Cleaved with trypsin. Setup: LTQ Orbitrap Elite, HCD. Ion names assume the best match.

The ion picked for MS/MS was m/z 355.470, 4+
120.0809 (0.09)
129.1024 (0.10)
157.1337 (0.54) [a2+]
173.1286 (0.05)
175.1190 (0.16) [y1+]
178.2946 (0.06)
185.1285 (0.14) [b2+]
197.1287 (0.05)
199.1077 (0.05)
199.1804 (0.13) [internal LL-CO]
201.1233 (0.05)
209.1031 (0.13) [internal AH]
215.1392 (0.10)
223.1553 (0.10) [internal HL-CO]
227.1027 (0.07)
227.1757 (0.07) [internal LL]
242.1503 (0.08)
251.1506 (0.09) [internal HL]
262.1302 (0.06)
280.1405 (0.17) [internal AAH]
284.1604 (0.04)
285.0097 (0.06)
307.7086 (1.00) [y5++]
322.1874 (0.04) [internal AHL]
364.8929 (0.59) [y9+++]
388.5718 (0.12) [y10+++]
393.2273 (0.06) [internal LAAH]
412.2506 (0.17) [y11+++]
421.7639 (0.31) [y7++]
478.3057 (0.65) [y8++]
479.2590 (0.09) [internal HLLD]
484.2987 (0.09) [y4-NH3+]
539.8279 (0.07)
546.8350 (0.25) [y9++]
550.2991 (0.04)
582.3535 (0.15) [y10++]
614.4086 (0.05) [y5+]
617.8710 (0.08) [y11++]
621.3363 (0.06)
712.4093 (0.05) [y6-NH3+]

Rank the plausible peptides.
{"ALAAHLLDLGLRR": "99%"}

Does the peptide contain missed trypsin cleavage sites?
1 skipped, after R12.

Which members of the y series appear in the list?
y1, y5, y7, y8, y9, y10 and y11.